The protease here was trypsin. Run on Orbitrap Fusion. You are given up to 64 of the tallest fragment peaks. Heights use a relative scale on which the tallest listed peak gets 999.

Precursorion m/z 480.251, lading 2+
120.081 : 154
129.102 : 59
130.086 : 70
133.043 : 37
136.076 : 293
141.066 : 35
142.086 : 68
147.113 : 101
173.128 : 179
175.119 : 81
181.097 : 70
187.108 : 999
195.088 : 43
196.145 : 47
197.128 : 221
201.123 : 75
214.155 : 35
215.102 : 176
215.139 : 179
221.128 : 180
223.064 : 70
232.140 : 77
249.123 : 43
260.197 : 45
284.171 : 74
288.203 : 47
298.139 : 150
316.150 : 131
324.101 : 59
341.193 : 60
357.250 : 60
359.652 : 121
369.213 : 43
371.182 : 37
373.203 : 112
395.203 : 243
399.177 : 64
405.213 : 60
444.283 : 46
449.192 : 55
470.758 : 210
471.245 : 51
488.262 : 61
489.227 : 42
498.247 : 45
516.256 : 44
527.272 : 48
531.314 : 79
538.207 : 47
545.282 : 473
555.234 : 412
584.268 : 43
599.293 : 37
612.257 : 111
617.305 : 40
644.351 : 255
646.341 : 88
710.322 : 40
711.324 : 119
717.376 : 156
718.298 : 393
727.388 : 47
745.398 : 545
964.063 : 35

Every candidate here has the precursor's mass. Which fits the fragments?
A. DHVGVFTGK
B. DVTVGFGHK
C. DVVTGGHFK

B; DVTVGFGHK. Counting the matched b and y ions gives 1 for A, 10 for B and 7 for C.

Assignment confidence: confident
Peaks accounted for:
mz,ion
120.08,immonium F
129.10,y1-H2O
130.09,y1-NH3
147.11,y1
173.13,internal-VT-CO
187.11,a2
195.09,internal-GH
201.12,internal-VT
215.10,b2
284.17,y2
298.14,b3-H2O
316.15,b3
341.19,y3
373.20,y7 2+
399.18,internal-GFGH
405.21,internal-TVGF
471.25,precursor-H2O 2+
488.26,y4
545.28,y5
644.35,y6
727.39,y7-H2O
745.40,y7